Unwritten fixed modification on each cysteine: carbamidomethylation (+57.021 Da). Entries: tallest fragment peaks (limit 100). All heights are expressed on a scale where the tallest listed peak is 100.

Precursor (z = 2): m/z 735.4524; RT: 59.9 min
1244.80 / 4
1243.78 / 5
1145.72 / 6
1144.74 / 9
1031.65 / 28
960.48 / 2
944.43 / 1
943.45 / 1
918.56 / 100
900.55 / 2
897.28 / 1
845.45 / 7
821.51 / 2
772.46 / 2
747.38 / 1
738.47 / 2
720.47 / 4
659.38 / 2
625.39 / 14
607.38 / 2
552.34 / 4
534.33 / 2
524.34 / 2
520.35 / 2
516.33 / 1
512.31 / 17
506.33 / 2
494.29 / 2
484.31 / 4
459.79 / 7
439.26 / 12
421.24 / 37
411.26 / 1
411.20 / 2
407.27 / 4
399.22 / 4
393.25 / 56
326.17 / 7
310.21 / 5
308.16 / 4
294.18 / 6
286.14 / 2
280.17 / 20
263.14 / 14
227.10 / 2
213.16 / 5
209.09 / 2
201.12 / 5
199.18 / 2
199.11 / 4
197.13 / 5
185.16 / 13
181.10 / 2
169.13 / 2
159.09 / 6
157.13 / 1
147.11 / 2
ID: EPVIIPTSLLIFK
Confidence in the match: secure, 99%
Mods: none | Formula: C72H120N14O18 | Calculated mass: 1468.8905 Da | Error: -0.2 ppm | Intensity explained: 68% | Source protein: Enoyl-[acyl-carrier-protein] reductase, mitochondrial (NEZAVI_LOCUS14956, A0A9P0MYJ9)
Explained peaks: 147.11 (y1) | 169.13 (PV-CO internal) | 185.16 (VI-CO internal) | 197.13 (PV internal) | 199.11 (a2) | 201.12 (SL internal) | 209.09 (b2-H2O) | 213.16 (VI internal) | 227.10 (b2) | 286.14 (PTS internal) | 294.18 (y2) | 308.16 (b3-H2O) | 310.21 (PVI internal) | 326.17 (b3) | 399.22 (IPTS internal) | 407.27 (y3) | 411.26 (y7²⁺) | 421.24 (b4-H2O) | 439.26 (b4) | 459.79 (y8²⁺) | 512.31 (PTSLL internal) | 516.33 (y9²⁺) | 520.35 (y4) | 524.34 (a5) | 534.33 (b5-H2O) | 552.34 (b5) | 625.39 (PTSLLI internal) | 720.47 (y6) | 821.51 (y7) | 900.55 (y8-H2O) | 918.56 (y8) | 1031.65 (y9) | 1144.74 (y10)

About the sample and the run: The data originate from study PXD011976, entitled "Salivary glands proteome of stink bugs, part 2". Species: Nezara viridula. Salivary glands from four mature females dissected, crushed and sonicated in extraction buffer; reduced, alkylated, cleaned up with a 2D Clean-Up Kit, digested in solution with trypsin; LC-MS/MS on Q Exactive Plus, positive ion mode. Sample details: material: salivary glands; sex and stage: mature female; extract: soluble protein extract, trypsin digest. The proteins underwent trypsin digestion. The experiment used Q Exactive Plus as its mass spectrometer.